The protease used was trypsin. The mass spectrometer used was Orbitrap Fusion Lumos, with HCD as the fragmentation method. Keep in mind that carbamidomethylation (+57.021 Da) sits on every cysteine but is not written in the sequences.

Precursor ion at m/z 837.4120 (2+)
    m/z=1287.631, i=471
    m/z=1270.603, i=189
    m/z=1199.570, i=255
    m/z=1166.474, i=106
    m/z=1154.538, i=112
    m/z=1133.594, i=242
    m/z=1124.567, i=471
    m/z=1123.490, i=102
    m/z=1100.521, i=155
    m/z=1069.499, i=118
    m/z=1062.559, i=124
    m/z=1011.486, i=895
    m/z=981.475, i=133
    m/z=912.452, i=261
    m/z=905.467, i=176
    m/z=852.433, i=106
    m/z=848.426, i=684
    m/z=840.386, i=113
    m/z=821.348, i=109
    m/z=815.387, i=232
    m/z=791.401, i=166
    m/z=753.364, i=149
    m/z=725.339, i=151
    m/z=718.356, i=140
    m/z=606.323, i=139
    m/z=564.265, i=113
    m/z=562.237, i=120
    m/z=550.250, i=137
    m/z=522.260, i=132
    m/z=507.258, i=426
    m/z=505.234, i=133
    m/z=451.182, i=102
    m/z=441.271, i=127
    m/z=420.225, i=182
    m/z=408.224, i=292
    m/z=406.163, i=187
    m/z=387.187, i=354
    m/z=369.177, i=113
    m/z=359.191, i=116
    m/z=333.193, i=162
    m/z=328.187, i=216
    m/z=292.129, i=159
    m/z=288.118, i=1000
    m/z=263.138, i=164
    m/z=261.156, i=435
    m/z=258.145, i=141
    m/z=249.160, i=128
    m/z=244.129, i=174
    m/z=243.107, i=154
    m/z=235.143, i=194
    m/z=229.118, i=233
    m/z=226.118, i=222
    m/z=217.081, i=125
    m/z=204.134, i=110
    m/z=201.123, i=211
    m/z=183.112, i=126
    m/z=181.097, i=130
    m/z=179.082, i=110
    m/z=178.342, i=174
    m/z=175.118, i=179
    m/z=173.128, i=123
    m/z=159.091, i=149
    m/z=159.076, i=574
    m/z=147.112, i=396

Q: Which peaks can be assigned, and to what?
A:
147.112: y1 +K
333.193: y2 +W
420.225: y3 +S
507.258: y4 +S
606.323: y5 +V
791.401: y7 +GQ
848.426: y8 +G
1011.486: y9 +Y
1124.567: y10 +L
1287.631: y11 +Y
159.076: b2 +SA
288.118: b3 +E
387.187: b4 +V
550.250: b5 +Y
1270.603: y11-NH3
369.177: b4-H2O
359.191: a4
201.123: internal-EV-CO
229.118: internal-EV
235.143: internal-VY-CO
243.107: internal-GGQ
263.138: internal-VY
159.091: imm. W

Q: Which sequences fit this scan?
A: SAEVYLYGGQVSSWK (high)